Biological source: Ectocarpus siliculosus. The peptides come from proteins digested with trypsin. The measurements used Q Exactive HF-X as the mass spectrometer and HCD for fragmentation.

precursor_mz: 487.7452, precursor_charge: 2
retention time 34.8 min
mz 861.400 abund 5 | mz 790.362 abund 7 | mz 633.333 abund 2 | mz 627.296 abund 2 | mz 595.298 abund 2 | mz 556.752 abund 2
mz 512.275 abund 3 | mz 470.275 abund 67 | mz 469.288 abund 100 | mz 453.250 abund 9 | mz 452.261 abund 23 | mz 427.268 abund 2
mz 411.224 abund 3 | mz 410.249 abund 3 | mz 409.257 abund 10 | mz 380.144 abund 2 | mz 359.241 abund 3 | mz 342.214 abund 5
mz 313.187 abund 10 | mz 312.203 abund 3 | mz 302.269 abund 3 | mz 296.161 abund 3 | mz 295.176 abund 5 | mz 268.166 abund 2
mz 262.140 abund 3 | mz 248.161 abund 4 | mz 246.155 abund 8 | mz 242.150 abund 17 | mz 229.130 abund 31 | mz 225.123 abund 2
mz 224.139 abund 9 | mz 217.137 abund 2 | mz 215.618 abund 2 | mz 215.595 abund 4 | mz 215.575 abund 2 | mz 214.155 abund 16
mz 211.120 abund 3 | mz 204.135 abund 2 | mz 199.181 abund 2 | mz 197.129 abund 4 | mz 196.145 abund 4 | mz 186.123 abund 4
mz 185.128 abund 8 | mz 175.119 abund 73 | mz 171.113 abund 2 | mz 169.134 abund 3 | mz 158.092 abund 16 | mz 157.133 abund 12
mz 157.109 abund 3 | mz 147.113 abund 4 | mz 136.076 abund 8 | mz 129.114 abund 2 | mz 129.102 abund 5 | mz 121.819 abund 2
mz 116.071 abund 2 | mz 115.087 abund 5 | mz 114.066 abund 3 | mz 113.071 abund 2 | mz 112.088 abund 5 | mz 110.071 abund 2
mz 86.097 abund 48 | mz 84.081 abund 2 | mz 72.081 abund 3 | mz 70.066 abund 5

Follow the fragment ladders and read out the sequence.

The precursor appears at m/z 487.7452 with charge 2+; its neutral mass is 973.476 Da.

Starting from water plus a proton (19.018), the y series reads from the C-terminus:
y1 147.113: +128.095 = K
y2 248.161: +101.048 = T
y3 411.224: +163.063 = Y
y4 512.275: +101.051 = T
y5 627.296: +115.021 = D
y6 790.362: +163.066 = Y
y7 861.400: +71.038 = A
Remaining mass between the last y ion and MH+: 113.08 = L/I

The sequence assigned to this spectrum is IAYDTYTK, and its computed mass is 973.476 Da. Caveat: nothing in these steps tells L from I.

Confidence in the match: secure
Ions assigned:
K-17 immonium: 84.081
L/I immonium: 86.097
y1-18: 129.102
Y immonium: 136.076
y1: 147.113
a2: 157.133
b2: 185.128
y2: 248.161
y3: 411.224
y4: 512.275
y5: 627.296
y6: 790.362
y7: 861.400